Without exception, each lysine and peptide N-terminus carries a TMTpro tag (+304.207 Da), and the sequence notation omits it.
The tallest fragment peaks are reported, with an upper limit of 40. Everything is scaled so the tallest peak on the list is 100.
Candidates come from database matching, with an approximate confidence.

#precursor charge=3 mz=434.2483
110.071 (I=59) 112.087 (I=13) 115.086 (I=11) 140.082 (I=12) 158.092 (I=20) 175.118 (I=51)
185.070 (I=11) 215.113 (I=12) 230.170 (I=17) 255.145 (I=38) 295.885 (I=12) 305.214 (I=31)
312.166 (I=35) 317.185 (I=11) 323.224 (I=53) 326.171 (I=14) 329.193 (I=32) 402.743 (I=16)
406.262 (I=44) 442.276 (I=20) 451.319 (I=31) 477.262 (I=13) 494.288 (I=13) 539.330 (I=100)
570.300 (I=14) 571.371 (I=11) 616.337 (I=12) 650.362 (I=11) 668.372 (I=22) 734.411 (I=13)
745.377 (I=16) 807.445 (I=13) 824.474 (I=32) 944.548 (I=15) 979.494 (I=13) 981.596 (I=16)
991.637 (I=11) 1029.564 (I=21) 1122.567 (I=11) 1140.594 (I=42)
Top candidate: GDREPLGPR
Conf.: 99%
PTMs: only the fixed ones; Precursor mass error: +0.8 ppm; Explained intensity: 52%; Bond coverage: 7 of 8; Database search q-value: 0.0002; Source protein: BAG family molecular chaperone regulator 1 (Bag1, Q60739); Position in protein: 12-20; Organism: Mus musculus; Measured neutral mass: 1299.723 Da
Labelled peaks:
| m/z | ion |
|---|---|
| 112.09 | immonium R-NH3 |
| 158.09 | y1-NH3+ |
| 175.12 | y1+ |
| 255.15 | y2-NH3+ |
| 305.21 | cleaved tag |
| 312.17 | y3-NH3+ |
| 317.19 | b3++ |
| 329.19 | y3+ |
| 442.28 | y4+ |
| 477.26 | b2+ |
| 539.33 | y5+ |
| 616.34 | b3-NH3+ |
| 650.36 | y6-H2O+ |
| 668.37 | y6+ |
| 745.38 | b4-NH3+ |
| 807.45 | y7-NH3+ |
| 824.47 | y7+ |
| 1029.56 | b7+ |

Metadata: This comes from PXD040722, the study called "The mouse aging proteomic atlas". organism=Mus musculus. Experimental condition: strain: C57BL/6J; genotype: wild type; mixed in run: ages 6, 15, 24 and 30 months. The peptides come from proteins digested with trypsin. Analysis was carried out on Orbitrap Fusion Lumos.